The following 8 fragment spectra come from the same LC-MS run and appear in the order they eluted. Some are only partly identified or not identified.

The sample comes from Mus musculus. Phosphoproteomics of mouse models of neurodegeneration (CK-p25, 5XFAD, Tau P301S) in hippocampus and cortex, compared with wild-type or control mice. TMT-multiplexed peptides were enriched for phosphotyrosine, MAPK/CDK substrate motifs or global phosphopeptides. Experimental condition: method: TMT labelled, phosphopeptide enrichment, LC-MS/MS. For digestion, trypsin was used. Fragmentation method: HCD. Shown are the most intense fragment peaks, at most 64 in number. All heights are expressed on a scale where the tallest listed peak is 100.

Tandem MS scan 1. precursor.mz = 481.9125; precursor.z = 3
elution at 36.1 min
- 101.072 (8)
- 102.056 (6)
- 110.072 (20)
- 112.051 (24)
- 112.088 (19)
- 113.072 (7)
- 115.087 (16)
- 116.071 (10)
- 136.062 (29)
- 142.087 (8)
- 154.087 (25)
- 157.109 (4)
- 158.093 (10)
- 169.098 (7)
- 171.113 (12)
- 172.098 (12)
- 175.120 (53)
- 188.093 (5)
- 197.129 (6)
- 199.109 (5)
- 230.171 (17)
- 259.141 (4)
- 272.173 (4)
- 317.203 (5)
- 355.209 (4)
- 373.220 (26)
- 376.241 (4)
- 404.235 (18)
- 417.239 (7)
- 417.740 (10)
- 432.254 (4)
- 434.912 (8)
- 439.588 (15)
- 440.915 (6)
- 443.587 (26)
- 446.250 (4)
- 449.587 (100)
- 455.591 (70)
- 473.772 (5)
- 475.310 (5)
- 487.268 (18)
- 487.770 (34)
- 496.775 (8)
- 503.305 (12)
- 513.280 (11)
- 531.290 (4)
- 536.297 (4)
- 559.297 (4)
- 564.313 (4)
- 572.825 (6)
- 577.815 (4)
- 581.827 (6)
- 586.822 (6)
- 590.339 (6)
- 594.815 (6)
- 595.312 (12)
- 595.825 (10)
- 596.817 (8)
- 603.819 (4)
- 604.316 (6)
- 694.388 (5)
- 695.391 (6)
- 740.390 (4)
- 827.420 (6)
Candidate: [+229.1629]-SSVSSRGT[+79.9663]PTR (prob. 80%) / [+229.1629]-SSVSS[+79.9663]RGTPTR (prob. 15%)
Organism: Mus musculus
Explained peaks, taking the likeliest candidate: 175.120 y1+; 373.220 y3+; 112.088 Imm-R-NH3; 404.235 b2+; 487.268 b8-H3PO4++; 230.171 whole tag; 503.305 b3+; 513.280 y5-H3PO4+; 158.093 y1-NH3+; 417.239 b6++; 590.339 b4+; 475.310 a3+; 317.203 b1+; 157.109 y1-H2O+; 259.141 y2-NH3+; 376.241 a2+; 355.209 y3-H2O+

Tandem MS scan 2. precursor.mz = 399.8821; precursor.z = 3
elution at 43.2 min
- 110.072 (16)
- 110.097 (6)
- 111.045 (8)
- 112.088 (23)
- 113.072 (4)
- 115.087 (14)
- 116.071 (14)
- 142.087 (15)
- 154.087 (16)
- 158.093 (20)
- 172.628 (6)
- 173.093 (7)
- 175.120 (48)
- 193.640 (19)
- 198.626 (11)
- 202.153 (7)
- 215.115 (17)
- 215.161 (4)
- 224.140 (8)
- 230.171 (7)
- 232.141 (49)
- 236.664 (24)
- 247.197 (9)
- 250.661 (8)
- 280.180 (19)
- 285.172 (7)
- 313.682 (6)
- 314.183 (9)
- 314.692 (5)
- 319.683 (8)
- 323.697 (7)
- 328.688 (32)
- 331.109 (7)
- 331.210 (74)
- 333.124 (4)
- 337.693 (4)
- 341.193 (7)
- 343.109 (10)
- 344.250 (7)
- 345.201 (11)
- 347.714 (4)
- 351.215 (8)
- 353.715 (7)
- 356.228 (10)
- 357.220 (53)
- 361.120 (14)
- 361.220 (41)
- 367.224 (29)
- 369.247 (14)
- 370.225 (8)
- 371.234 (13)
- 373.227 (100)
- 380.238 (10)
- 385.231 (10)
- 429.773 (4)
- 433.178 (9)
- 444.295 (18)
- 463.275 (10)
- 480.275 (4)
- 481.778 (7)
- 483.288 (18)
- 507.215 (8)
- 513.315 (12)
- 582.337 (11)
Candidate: [+229.1629]-RNSS[+79.9663]LVGR (prob. 65%) / [+229.1629]-RNS[+79.9663]SLVGR (prob. 30%)
Organism: Mus musculus
Explained peaks, taking the likeliest candidate: 331.210 y3+; 232.141 y2+; 175.120 y1+; 328.688 b4-H3PO4++; 367.224 precursor-H3PO4+++; 112.088 Imm-R-NH3; 158.093 y1-NH3+; 193.640 b1++; 444.295 y4+; 483.288 b2-NH3+; 215.115 y2-NH3+; 513.315 y5-H3PO4+; 463.275 b7-H3PO4++; 385.231 b5-H3PO4++; 314.183 y3-NH3+; 250.661 b2++; 285.172 b3-H2O++; 230.171 whole tag

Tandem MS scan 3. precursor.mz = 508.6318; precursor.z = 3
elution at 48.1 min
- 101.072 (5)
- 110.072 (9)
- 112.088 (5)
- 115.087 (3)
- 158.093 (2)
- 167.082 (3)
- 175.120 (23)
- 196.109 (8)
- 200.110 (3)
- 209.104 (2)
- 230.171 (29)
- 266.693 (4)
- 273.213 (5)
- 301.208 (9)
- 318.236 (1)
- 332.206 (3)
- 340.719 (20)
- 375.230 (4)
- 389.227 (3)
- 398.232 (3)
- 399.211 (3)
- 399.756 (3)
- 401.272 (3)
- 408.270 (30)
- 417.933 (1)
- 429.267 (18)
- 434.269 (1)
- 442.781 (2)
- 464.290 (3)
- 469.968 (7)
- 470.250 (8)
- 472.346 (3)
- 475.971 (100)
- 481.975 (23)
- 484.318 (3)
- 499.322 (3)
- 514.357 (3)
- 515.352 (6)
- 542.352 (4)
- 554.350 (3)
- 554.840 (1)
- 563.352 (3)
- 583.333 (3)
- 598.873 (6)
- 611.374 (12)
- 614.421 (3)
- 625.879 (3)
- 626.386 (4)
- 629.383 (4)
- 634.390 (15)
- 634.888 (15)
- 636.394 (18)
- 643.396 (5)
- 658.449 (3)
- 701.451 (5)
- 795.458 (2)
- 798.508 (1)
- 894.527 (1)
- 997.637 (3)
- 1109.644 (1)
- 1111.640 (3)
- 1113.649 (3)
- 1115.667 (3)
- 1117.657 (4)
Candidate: [+229.1629]-AQLS[+79.9663]PSVK[+229.1629]R (prob. 99%)
Calculated mass: 1522.8638 Da
Precursor mass error: +6.4 ppm
Backbone bonds with an ion: 6 of 8
Organism: Mus musculus
Order taken from the database: P5-V7
Explained peaks: 475.971 precursor-H3PO4+++; 408.270 y5++; 230.171 whole tag; 175.120 y1+; 429.267 b2+; 611.374 b4-H3PO4+; 301.208 b1+; 515.352 y2-NH3+; 112.088 Imm-R-NH3; 101.072 Imm-Q; 701.451 y4-NH3+; 273.213 a1+; 542.352 b3+; 266.693 y2++; 499.322 y7-H3PO4++; 401.272 a2+; 514.357 a3+; 614.421 y3-NH3+; 997.637 y7-H3PO4+; 563.352 y8-H3PO4++; 399.756 y5-NH3++; 795.458 b6-H3PO4+; 158.093 y1-NH3+; 442.781 y6-H3PO4++; 894.527 b7-H3PO4+; 798.508 y5-NH3+

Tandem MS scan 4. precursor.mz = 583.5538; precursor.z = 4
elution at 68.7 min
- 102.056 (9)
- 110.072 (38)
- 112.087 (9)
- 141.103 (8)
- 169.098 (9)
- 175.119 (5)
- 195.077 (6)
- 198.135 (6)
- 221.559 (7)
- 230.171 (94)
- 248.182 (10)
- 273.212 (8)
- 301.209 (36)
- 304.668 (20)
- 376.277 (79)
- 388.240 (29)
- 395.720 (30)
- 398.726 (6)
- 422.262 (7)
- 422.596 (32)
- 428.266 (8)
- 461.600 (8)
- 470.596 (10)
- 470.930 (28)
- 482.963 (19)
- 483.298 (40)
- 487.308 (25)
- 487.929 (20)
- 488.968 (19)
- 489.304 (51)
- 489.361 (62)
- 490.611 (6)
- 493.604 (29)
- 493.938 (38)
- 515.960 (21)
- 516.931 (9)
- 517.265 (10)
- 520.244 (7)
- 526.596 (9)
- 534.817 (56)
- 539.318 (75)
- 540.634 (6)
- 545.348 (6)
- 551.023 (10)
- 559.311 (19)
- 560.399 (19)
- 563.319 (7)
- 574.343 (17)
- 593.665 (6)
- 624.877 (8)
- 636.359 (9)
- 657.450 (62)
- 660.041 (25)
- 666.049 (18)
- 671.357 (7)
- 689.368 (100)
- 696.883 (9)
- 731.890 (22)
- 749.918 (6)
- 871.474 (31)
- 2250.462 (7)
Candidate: [+229.1629]-ASVSDLS[+79.9663]PRERS[+79.9663]PALK[+229.1629] (prob. 99%)
Calculated mass: 2330.1802 Da
Precursor mass error: +2.5 ppm
Backbone bonds with an ion: 9 of 15
Organism: Mus musculus
Order taken from the database: L6-S12
Explained peaks: 689.368 b5+; 230.171 whole tag; 376.277 y1+; 657.450 y4+; 489.361 y2+; 301.209 b1+; 871.474 b7-H3PO4+; 388.240 b2+; 487.308 b3+; 560.399 y3+; 574.343 b4+; 112.087 Imm-R-NH3; 102.056 Imm-E; 273.212 a1+; 671.357 b5-H2O+

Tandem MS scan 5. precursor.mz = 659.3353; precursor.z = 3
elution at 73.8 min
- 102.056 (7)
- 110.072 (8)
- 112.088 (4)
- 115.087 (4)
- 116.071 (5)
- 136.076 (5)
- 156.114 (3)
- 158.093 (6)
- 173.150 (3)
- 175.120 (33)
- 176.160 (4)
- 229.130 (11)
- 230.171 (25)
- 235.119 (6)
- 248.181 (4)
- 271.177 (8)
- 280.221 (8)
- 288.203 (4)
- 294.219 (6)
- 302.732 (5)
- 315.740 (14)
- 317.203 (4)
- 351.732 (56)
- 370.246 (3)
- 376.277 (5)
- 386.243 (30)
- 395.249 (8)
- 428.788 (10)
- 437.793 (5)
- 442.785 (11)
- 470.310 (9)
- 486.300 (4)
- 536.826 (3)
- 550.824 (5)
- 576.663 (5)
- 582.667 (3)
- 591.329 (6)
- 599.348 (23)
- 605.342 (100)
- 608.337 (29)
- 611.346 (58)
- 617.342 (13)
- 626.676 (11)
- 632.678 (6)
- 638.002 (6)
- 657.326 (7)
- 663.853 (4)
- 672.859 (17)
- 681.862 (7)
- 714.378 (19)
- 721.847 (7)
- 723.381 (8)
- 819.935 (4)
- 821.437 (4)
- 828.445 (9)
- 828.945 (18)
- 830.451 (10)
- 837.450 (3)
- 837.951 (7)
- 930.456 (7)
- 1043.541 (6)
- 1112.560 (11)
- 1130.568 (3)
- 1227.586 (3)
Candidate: [+229.1629]-K[+229.1629]DS[+79.9663]ISEDEM[+15.9949]VLR (prob. 90%) / [+229.1629]-K[+229.1629]DSIS[+79.9663]EDEM[+15.9949]VLR (prob. 10%)
Calculated mass: 1974.9739 Da
Precursor mass error: +5.1 ppm
Backbone bonds with an ion: 6 of 11
Organism: Mus musculus
Order taken from the database: S3-D7, M9-V10
Explained peaks, taking the likeliest candidate: 351.732 b2++; 175.120 y1+; 386.243 b3-H3PO4++; 608.337 b7-H3PO4++; 230.171 whole tag; 714.378 y6-CH4SO+; 672.859 b8-H3PO4++; 626.676 precursor-H3PO4+++; 442.785 b4-H3PO4++; 470.310 y4-CH4SO+; 271.177 y2-NH3+; 930.456 y8-CH4SO+; 657.326 b7++; 102.056 Imm-E; 721.847 b8++; 158.093 y1-NH3+; 638.002 precursor-CH4SO+++; 294.219 b1++; 1043.541 y9-CH4SO+; 550.824 b6-H3PO4++; 486.300 b5-H3PO4++; 288.203 y2+; 112.088 Imm-R-NH3; 370.246 y3-NH3+

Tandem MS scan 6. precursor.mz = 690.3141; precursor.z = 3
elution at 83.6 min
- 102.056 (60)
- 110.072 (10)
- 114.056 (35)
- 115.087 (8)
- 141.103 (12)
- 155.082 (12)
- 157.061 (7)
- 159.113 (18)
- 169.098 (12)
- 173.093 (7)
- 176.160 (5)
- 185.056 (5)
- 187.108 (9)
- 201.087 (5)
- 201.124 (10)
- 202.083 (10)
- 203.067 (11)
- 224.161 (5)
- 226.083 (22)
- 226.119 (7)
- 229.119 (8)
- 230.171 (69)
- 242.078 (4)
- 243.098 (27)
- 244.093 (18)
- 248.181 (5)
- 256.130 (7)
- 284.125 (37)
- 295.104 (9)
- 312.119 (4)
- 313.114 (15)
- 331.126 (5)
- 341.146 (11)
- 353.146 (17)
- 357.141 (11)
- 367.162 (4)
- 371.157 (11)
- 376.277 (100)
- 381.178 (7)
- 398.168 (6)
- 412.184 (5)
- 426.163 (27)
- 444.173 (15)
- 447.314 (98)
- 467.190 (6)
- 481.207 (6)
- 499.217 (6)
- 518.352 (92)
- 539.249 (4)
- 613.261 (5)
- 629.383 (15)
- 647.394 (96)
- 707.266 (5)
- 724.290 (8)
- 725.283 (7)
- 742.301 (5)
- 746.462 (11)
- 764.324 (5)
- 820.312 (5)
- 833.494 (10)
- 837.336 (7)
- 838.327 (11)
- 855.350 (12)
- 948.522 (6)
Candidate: [+42.0106]-AENSLS[+79.9663]DGGPADSVEAAK[+229.1629] (prob. 90%) / [+42.0106]-AENS[+79.9663]LSDGGPADSVEAAK[+229.1629] (prob. 10%)
Calculated mass: 2067.9201 Da
Precursor mass error: +0.2 ppm
Backbone bonds with an ion: 11 of 17
Organism: Mus musculus
Order taken from the database: L5-A11
Explained peaks, taking the likeliest candidate: 376.277 y1+; 447.314 y2+; 647.394 y4+; 518.352 y3+; 230.171 whole tag; 102.056 Imm-E; 284.125 internal PAD; 114.056 b1+; 243.098 b2+; 426.163 b4-H2O+; 226.083 internal EN-H2O; 244.093 internal EN; 159.113 internal SV-CO; 444.173 b4+; 629.383 y4-H2O+; 313.114 internal ENS-H2O; 141.103 internal PA-CO; 155.082 internal GP; 169.098 internal PA; 855.350 b9-H3PO4+; 341.146 internal GPAD; 746.462 y5+; 357.141 b3+; 203.067 internal DS; 371.157 internal PADS; 833.494 y6+; 202.083 internal NS; 201.124 internal SL; 187.108 internal SV; 229.119 internal VE; 226.119 internal GPA; 173.093 internal EA-CO; 948.522 y7+; 224.161 y2++; 201.087 internal EA; 331.126 internal ENS; 185.056 internal DS-H2O; 539.249 b5-H2O+

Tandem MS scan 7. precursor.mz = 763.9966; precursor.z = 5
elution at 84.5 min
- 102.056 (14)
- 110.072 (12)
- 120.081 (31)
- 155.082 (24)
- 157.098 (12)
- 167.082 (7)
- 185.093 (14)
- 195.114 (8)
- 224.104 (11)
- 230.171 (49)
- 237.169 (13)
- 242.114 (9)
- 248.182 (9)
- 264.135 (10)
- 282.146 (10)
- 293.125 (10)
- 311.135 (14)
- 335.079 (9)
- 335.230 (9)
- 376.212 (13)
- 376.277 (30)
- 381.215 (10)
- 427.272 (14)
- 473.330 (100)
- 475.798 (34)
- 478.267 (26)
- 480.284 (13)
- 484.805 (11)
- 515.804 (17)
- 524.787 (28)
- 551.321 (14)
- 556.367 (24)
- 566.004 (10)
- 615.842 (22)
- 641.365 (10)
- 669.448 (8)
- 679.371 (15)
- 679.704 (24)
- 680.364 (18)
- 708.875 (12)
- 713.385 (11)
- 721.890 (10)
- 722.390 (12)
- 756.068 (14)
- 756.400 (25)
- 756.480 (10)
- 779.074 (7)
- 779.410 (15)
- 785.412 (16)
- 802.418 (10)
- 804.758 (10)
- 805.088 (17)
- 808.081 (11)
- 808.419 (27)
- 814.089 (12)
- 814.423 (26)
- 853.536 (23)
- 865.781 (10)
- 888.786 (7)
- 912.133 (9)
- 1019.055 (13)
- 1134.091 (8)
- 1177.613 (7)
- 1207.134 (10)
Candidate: [+229.1629]-K[+229.1629]NEEAAEEGFK[+229.1629]DTESSPGSSPPSLT[+79.9663]PK[+229.1629] (prob. 99%)
Calculated mass: 3814.9325 Da
Precursor mass error: +3.7 ppm
Backbone bonds with an ion: 12 of 26
Organism: Mus musculus
Order taken from the database: K1-E4, F10-D12, T13-E14, P17-S20, P21-T25
Explained peaks: 473.330 y2+; 230.171 whole tag; 475.798 y7-H3PO4++; 120.081 Imm-F; 376.277 y1+; 524.787 y7++; 814.423 b16+++ isotope; 756.400 b14+++ isotope; 155.082 internal PG; 556.367 y3-H3PO4+; 679.704 b12+++ isotope; 853.536 y6-H3PO4+; 615.842 b7++; 680.364 b8++; 515.804 b5++; 679.371 b12+++; 756.068 b14+++; 427.272 y6-H3PO4++; 551.321 b6++; 185.093 internal SP; 102.056 Imm-E; 237.169 y2++; 480.284 b4++; 157.098 internal SP-CO; 708.875 b9++; 814.089 b16+++; 224.104 internal SPG-H2O; 756.480 y5-H3PO4+; 264.135 internal SPP-H2O; 282.146 internal SPP; 242.114 internal SPG; 335.230 y4-H3PO4++; 669.448 y4-H3PO4+; 195.114 internal PP; 167.082 internal SP-H2O

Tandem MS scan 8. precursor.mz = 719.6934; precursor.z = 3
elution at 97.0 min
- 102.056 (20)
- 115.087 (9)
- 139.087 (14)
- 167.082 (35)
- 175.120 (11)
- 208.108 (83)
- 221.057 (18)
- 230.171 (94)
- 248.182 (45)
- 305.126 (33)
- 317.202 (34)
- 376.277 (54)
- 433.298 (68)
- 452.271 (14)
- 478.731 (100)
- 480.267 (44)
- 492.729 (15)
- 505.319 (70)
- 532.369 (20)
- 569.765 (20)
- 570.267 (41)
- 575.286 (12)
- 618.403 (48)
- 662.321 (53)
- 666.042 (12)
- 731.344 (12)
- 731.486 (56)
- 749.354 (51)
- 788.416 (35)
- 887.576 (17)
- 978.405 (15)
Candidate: [+229.1629]-EDTSSC[+57.0215]S[+79.9663]PPGVLLEK[+229.1629] (prob. 98%)
Calculated mass: 2156.0478 Da
Precursor mass error: +4.9 ppm
Backbone bonds with an ion: 8 of 14
Organism: Mus musculus
Order taken from the database: E1-T3, C6-P9, G10-V11
Explained peaks: 230.171 whole tag; 505.319 y2+; 731.486 y4+; 376.277 y1+; 662.321 b4+; 749.354 b5+; 618.403 y3+; 102.056 Imm-E; 887.576 y6+; 978.405 b7-H3PO4+; 731.344 b5-H2O+; 575.286 b3+